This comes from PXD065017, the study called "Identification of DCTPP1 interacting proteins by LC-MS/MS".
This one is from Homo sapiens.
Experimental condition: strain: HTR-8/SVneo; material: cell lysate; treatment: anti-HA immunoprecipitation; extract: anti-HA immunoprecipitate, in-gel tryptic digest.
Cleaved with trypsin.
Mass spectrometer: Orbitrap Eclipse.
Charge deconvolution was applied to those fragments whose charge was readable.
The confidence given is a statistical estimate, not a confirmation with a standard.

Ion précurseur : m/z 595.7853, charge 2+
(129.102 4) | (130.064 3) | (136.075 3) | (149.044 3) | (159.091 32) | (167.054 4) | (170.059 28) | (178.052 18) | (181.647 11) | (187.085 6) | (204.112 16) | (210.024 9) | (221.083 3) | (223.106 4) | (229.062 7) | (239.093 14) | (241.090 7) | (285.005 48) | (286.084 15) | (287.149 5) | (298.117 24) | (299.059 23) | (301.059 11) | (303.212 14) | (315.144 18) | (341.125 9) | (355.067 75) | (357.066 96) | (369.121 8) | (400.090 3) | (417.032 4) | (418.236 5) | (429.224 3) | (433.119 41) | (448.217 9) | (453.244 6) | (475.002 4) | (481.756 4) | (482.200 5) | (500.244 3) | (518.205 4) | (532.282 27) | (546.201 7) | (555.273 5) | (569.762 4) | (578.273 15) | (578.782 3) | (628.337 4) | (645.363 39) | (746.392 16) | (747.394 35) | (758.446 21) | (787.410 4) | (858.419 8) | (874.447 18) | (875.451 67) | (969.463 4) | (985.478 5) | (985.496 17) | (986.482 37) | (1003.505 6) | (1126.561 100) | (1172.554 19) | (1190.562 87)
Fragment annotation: y1-18 at 129.102; b2 at 229.062; b3 at 286.084; y2 at 303.212; b4-64 at 369.121; y3 at 418.236; b4 at 433.119; y7^2 at 453.244; y8^2 at 481.756; b5-64 at 482.200; a5 at 518.205; y4 at 532.282; b5 at 546.201; y5-17 at 628.337; y5 at 645.363; y6 at 758.446; precursor at 1190.562
Proposed peptide: MN[-17.0265]GM[+15.9949]LLNDRK (0.70)